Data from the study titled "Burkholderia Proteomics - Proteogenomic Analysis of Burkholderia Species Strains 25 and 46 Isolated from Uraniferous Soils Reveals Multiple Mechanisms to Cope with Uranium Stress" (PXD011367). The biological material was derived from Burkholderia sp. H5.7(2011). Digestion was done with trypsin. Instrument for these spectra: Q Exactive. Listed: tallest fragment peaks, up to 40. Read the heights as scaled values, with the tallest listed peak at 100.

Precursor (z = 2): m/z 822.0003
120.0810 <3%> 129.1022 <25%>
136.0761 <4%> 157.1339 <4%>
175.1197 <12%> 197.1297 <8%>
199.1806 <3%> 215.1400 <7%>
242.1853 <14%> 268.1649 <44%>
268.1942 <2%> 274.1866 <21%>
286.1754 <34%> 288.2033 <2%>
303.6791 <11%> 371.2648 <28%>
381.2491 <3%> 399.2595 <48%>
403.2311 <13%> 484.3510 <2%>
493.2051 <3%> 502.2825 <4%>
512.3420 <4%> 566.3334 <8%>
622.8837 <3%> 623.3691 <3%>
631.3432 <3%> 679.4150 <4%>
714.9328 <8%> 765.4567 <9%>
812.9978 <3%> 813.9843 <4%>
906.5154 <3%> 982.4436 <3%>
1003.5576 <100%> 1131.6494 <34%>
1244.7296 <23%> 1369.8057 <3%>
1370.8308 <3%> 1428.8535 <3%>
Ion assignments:
y1: 175.1197
y2: 274.1866
y3: 403.2311
y5: 631.3432
y7: 906.5154
y8: 1003.5576
y8++: 502.2825
y9: 1131.6494
y9++: 566.3334
y10: 1244.7296
y10++: 622.8837
y11++: 679.4150
y12: 1428.8535
y12++: 714.9328
y13++: 765.4567
b2: 215.1400
b3: 286.1754
b4: 399.2595
b5: 512.3420
b12: 1369.8057
b2-H2O: 197.1297
b3-H2O: 268.1649
b4-H2O: 381.2491
a4: 371.2648
a5: 484.3510
p-H2O++: 812.9978
int. IK: 242.1853
immonium F: 120.0810
First choice: ITAIIKPFKLDEVR
Match confidence: high, 99%
Formula: C77H131N19O20
Calculated mass: 1641.9818 Da
Precursor error: +2.6 ppm
Backbone bonds with an ion: 11 of 13
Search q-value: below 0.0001
Order not fixed by the main ion series: F8-K9, L10-D11